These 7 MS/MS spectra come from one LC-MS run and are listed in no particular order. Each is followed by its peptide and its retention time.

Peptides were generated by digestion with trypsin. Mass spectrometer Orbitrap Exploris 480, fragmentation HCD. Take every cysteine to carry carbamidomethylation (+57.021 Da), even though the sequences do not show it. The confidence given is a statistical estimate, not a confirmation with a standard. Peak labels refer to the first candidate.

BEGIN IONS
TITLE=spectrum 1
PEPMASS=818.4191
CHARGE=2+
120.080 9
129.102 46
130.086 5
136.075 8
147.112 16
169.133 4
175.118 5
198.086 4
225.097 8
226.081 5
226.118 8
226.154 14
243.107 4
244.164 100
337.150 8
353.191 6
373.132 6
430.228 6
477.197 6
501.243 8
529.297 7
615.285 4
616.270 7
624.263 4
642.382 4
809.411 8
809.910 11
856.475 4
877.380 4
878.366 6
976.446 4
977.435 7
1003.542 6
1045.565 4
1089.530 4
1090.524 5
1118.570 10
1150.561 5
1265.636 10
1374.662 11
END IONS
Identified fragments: Imm-F (120.080) | y1-H2O (129.102) | y1-NH3 (130.086) | y1 (147.112) | b2-H2O (225.097) | b2-NH3 (226.081) | y2-H2O (226.154) | b2 (243.107) | y2 (244.164) | b3-H2O (353.191) | y4 (430.228) | int(DFDV) (477.197) | b4-NH3 (501.243) | y5 (529.297) | b5-H2O (615.285) | b5-NH3 (616.270) | y6 (642.382) | parent-H2O²⁺ (809.411) | parent-NH3²⁺ (809.910) | y8 (856.475) | b7-H2O (877.380) | b7-NH3 (878.366) | b8-H2O (976.446) | b8-NH3 (977.435) | y9 (1003.542) | b9-H2O (1089.530) | b9-NH3 (1090.524) | y10 (1118.570) | y11 (1265.636) | b12-H2O (1374.662)
ID: QNKFDFDVIVADPK
Confidence: high
tR = 42.6 min

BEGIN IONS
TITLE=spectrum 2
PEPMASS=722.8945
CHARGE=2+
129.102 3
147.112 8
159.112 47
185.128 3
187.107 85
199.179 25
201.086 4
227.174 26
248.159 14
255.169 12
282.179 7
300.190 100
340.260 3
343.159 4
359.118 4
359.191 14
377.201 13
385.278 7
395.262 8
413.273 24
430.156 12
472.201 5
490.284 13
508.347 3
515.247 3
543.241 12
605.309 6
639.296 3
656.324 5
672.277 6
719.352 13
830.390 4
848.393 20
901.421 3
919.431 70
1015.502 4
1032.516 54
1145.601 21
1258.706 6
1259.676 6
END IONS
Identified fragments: y1-H2O (129.102) | y1 (147.112) | a2 (159.112) | int(IA) (185.128) | b2 (187.107) | int(LL-CO) (199.179) | int(AE) (201.086) | int(LL) (227.174) | y2 (248.159) | b3-H2O (282.179) | b3 (300.190) | int(LLI) (340.260) | int(NDI) (343.159) | int(END) (359.118) | y3-H2O (359.191) | y3 (377.201) | a4 (385.278) | b4-H2O (395.262) | b4 (413.273) | int(AEND) (430.156) | int(ENDI) (472.201) | y4 (490.284) | b5-H2O (508.347) | y5 (605.309) | y6 (719.352) | y7-H2O (830.390) | y7 (848.393) | y8-H2O (901.421) | y8 (919.431) | y9 (1032.516) | y10 (1145.601)
ID: SVLLIAENDIETK
Confidence: high
tR = 43.6 min

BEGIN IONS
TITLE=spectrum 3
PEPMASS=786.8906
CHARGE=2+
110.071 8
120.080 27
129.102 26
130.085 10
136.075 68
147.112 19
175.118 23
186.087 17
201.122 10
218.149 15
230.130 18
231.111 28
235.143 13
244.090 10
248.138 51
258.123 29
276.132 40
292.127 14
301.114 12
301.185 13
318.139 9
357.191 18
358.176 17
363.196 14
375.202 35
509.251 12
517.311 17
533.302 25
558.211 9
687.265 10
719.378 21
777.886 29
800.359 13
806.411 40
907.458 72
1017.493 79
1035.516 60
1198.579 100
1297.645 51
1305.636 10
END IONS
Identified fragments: Imm-F (120.080) | Imm-Y (136.075) | y1 (175.118) | int(LS) (201.122) | a2 (248.138) | b2-H2O (258.123) | b2 (276.132) | int(YQ) (292.127) | b3-H2O (357.191) | b3-NH3 (358.176) | y3 (363.196) | b3 (375.202) | y9-H2O²⁺ (509.251) | y5 (533.302) | y6 (719.378) | parent-H2O²⁺ (777.886) | y7 (806.411) | y8 (907.458) | y9 (1035.516) | y10 (1198.579) | y11 (1297.645)
ID: QFVYQTSWGLSTR
Confidence: high
Likely interfering peptide: ANDQEPCGWWLAK/2 at m/z 787.85, with y1 (147.112) | b2 (186.087) | y2 (218.149) | b3 (301.114) | y4 (517.311) | b5 (558.211) | y8 (1017.493)
tR = 43.1 min

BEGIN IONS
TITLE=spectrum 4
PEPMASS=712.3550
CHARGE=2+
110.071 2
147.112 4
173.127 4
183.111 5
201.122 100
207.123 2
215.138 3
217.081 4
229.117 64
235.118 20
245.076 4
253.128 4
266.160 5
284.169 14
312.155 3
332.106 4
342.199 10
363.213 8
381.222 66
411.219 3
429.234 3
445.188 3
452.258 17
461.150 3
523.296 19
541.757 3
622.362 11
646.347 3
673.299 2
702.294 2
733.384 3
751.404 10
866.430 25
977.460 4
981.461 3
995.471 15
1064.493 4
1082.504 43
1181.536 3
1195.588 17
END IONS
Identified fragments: Imm-H (110.071) | y1 (147.112) | a2 (201.122) | int(PH-CO) (207.123) | int(SE) (217.081) | b2 (229.117) | int(PH) (235.118) | int(ED) (245.076) | y2-H2O (266.160) | y2 (284.169) | int(SED) (332.106) | b3 (342.199) | y3-H2O (363.213) | y3 (381.222) | b4-H2O (411.219) | b4 (429.234) | int(LSED) (445.188) | y4 (452.258) | int(SEDE) (461.150) | y5 (523.296) | y10²⁺ (541.757) | y6 (622.362) | b6 (673.299) | y7 (751.404) | y8 (866.430) | y9-H2O (977.460) | y9 (995.471) | y10-H2O (1064.493) | y10 (1082.504) | y11 (1195.588)
ID: DILSEDEVAAPHK
Confidence: high
tR = 30.5 min

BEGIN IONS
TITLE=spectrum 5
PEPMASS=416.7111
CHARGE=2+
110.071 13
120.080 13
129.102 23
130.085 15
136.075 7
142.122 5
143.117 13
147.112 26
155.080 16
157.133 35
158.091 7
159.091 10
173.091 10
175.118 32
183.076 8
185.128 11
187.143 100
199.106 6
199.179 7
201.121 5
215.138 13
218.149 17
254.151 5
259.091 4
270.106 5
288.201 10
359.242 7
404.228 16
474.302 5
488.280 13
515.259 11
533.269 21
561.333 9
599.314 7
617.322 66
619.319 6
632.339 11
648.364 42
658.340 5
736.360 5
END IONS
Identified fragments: y1-H2O (129.102) | y1-NH3 (130.085) | y1 (147.112) | Imm-W (159.091) | a2 (173.091) | b2-H2O (183.076) | y2-NH3 (201.121) | y2 (218.149) | y3 (404.228) | y4-H2O (515.259) | y4 (533.269) | y5 (632.339)
ID: EAVEWAK
Confidence: high
tR = 24.3 min

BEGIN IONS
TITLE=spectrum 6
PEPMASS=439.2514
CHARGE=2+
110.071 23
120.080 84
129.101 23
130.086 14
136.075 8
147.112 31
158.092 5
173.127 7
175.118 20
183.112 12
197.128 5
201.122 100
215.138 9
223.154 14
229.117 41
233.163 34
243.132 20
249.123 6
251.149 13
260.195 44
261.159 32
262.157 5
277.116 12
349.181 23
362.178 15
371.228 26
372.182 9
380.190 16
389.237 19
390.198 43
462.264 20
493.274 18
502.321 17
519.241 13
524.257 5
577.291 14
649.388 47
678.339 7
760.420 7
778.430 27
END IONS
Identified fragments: Imm-F (120.080) | y1-H2O (129.101) | y1-NH3 (130.086) | y1 (147.112) | a2 (201.122) | int(IE-CO) (215.138) | b2 (229.117) | int(FI-CO) (233.163) | int(IE) (243.132) | int(EF-CO) (249.123) | y2 (260.195) | int(FI) (261.159) | int(EF) (277.116) | y3-H2O (371.228) | y3 (389.237) | int(EFI) (390.198) | y4 (502.321) | int(EFIE) (519.241) | y5 (649.388) | y6-H2O (760.420) | y6 (778.430)
ID: VEFIEIK
Confidence: high
tR = 38.5 min

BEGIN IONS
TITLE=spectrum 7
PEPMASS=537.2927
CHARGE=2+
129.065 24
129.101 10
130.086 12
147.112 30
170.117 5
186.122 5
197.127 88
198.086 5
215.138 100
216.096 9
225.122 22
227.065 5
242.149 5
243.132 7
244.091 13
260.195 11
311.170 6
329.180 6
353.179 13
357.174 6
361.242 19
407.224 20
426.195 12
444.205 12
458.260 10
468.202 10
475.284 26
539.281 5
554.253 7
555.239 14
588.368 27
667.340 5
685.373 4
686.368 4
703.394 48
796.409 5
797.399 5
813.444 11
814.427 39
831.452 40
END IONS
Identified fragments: y1-H2O (129.101) | y1-NH3 (130.086) | y1 (147.112) | int(NT-H2O) (198.086) | a2 (215.138) | int(NT) (216.096) | b2-H2O (225.122) | int(IQ) (242.149) | b2 (243.132) | int(QD) (244.091) | y2 (260.195) | int(LNT-H2O) (311.170) | int(LNT) (329.180) | b3-H2O (353.179) | int(IQD) (357.174) | y3 (361.242) | y7-H2O²⁺ (407.224) | int(DLNT) (444.205) | y4-NH3 (458.260) | b4-H2O (468.202) | y4 (475.284) | y5 (588.368) | y6-NH3 (686.368) | y6 (703.394) | y7-H2O (813.444) | y7-NH3 (814.427) | y7 (831.452)
ID: EIQDLNTIK
Confidence: high
tR = 28.6 min